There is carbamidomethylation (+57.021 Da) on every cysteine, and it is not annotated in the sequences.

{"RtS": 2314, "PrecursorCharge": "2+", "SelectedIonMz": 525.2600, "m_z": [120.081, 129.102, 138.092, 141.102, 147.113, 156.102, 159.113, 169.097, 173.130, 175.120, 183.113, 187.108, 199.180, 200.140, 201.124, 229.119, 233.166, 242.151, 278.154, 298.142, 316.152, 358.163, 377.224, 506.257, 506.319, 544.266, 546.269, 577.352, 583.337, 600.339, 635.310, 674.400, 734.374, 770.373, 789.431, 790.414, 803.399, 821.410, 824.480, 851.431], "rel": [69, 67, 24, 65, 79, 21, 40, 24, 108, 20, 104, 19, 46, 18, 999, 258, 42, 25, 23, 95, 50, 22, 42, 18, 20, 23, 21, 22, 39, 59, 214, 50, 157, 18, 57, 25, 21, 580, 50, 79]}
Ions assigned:
129.102: y1-H2O+
147.113: y1+
159.113: internal SV-CO
169.097: internal SV-H2O
187.108: internal SV
201.124: a2+
229.119: b2+
278.154: y2+
298.142: b3-H2O+
316.152: b3+
358.163: internal VEE
377.224: y3+
544.266: b5+
635.310: y5+
734.374: y6+
803.399: y7-H2O+
821.410: y7+
ID: DLSVEEVMK
Conf.: probable, 90%
PTMs: none
Molecular formula: C44H76N10O17S
Calculated monoisotopic mass: 1048.5111 Da
Precursor error: -5.3 ppm
Bonds covered: 7 of 8
Measured neutral mass: 1048.505 Da

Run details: Sample: Homo sapiens. Peptide fragmentation: HCD.